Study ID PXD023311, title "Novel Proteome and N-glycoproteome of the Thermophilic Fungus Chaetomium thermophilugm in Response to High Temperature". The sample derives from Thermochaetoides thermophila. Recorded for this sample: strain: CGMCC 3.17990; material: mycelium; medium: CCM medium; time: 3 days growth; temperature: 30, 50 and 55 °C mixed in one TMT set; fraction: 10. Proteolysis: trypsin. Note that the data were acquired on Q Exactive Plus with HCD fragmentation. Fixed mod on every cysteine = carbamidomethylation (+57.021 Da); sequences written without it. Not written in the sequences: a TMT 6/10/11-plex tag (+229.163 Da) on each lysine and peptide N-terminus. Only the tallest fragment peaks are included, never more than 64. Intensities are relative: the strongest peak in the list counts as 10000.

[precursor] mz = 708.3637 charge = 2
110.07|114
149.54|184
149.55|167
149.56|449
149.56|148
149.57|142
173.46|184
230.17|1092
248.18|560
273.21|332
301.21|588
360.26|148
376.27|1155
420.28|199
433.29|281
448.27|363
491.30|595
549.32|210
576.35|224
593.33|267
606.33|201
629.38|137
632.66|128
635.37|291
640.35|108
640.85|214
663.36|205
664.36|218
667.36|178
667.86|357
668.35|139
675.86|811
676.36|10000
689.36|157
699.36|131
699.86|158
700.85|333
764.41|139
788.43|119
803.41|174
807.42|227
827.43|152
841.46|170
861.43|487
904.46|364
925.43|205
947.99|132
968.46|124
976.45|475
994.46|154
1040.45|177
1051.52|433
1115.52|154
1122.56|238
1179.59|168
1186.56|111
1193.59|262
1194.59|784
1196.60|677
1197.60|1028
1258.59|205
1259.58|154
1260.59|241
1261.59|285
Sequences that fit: {"AFTNM(+15.99)DDK": 0.99}
Mods: oxidation on M5 | Organism: Chaetomium thermophilum | Stretches of unproven order: none
Identified fragments:
  676.36 prec-CH4SO++
  376.27 y1
  230.17 whole tag
  491.30 y2
  301.21 b1
  861.43 b6-CH4SO
  976.45 b7-CH4SO
  1051.52 y7-CH4SO
  904.46 y6-CH4SO
  448.27 b2
  273.21 a1
  635.37 a4
  549.32 b3
  925.43 b6
  663.36 b4
  606.33 y3
  420.28 a2
  1040.45 b7
  803.41 y5-CH4SO
  699.86 prec-NH3++
  689.36 y4-CH4SO
  1115.52 y7
  699.36 prec-H2O++
  968.46 y6
Apparently also in the isolation window: ALSGAPDAEK [z=2] - y3 576.35, b5 629.38, y5 788.43, b7 841.46